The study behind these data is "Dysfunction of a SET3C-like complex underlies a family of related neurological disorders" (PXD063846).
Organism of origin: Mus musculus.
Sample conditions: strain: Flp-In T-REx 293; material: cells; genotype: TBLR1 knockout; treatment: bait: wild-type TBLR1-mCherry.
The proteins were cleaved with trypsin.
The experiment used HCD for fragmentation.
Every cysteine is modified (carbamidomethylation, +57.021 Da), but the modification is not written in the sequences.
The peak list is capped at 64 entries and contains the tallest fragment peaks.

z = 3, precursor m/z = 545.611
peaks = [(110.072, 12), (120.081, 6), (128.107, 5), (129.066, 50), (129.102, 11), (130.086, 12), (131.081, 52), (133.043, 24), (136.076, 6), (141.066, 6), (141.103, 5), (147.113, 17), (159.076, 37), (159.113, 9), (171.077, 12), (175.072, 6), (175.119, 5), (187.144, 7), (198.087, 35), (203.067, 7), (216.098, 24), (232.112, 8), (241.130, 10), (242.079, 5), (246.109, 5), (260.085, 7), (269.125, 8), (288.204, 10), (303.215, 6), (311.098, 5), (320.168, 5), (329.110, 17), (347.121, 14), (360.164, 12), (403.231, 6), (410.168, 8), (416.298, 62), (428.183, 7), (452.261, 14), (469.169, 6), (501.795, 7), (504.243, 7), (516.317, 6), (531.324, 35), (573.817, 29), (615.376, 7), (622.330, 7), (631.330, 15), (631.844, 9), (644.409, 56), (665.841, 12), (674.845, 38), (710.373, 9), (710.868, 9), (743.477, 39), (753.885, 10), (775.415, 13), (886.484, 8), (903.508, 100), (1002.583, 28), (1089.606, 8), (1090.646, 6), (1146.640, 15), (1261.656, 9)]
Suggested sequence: GASASDGSVCVLDLRK, 99%
Molecular formula: C66H115N21O25S
Calculated mass: 1633.8094 Da
Share of listed intensity explained: 79%
Bond coverage: 14 of 15
Termini: one end was not made by the enzyme
Residues whose order the peaks leave open: G1-A2
Marked peaks: b2 129.066, y1-H2O 129.102, y1-NH3 130.086, internal-AS-CO 131.081, C(cam) immonium 133.043, internal-AS-H2O 141.066, y1 147.113, internal-AS 159.076, internal-SD-CO 175.072, b3-H2O 198.087, internal-SD 203.067, b3 216.098, internal-SAS 246.109, b4-H2O 269.125, y2 303.215, internal-SDGS 347.121, y3 416.298, y7^2 452.261, y8^2 501.795, y4 531.324, y10^2 573.817, y11-H2O^2 622.330, y11^2 631.330, y5 644.409, y12-H2O^2 665.841, y12^2 674.845, y13^2 710.373, y13^2 M+1 710.868, y6 743.477, y14^2 753.885, y7-NH3 886.484, y7 903.508, y8 1002.583, y9 1089.606, y10 1146.640, y11 1261.656